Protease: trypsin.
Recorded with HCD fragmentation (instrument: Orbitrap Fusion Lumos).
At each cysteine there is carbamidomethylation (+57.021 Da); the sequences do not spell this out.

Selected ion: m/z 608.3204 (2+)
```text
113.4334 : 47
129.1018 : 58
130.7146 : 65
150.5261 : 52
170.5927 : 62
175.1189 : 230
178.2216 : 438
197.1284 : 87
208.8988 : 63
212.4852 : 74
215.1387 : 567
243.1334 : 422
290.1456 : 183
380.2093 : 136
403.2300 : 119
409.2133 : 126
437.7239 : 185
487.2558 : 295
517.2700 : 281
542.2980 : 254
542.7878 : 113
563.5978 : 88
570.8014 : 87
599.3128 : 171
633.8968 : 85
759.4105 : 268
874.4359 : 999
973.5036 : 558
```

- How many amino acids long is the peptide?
  It has 9 residues.

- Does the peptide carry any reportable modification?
  Yes, record a diglycine remnant of ubiquitin on K5.

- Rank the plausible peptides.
  ELVDK[GG]NIDR
Conf.: 0.99

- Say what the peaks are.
  m/z 175.1189: y1+
m/z 215.1387: a2+
m/z 243.1334: b2+
m/z 290.1456: y2+
m/z 380.2093: y5++
m/z 403.2300: y3+
m/z 437.7239: y6++
m/z 487.2558: y7++
m/z 517.2700: y4+
m/z 599.3128: precursor-H2O++
m/z 759.4105: y5+
m/z 874.4359: y6+
m/z 973.5036: y7+

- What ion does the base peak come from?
  For m/z 874.4359, the assignment is y6+: the last 6 residues (DKNIDR), charge 1+.